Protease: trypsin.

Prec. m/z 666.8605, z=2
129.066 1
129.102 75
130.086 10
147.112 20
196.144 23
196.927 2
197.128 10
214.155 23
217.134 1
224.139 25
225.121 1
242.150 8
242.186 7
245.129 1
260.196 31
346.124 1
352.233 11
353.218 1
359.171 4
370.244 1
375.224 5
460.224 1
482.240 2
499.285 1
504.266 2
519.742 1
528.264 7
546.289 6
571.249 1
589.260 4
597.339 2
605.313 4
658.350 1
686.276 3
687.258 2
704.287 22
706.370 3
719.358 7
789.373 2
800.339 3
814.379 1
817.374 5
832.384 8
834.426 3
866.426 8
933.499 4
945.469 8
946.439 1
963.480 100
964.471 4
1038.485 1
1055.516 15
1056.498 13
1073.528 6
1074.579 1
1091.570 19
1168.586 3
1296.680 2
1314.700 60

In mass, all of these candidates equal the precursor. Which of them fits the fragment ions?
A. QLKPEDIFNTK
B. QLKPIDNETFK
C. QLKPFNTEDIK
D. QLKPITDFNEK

C
Matches (b and y ions) = 8 for A, 8 for B, 14 for C and 8 for D.

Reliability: firm
Identified fragments: 129.102 is y1-H2O, 130.086 is y1-NH3, 147.112 is y1, 214.155 is a2, 217.134 is int(PF-CO), 224.139 is b2-H2O, 225.121 is b2-NH3, 242.150 is b2, 242.186 is y2-H2O, 245.129 is int(PF), 260.196 is y2, 346.124 is int(TED), 352.233 is b3-H2O, 353.218 is b3-NH3, 359.171 is int(PFN), 370.244 is b3, 375.224 is y3, 482.240 is y8^2, 504.266 is y4, 528.264 is b9-H2O^2, 546.289 is y9^2, 589.260 is int(PFNTE), 597.339 is b5-NH3, 605.313 is y5, 658.350 is precursor-NH3^2, 704.287 is int(PFNTED), 719.358 is y6, 866.426 is y7, 945.469 is y8-H2O, 963.480 is y8, 1055.516 is b9-H2O, 1056.498 is b9-NH3, 1073.528 is b9, 1091.570 is y9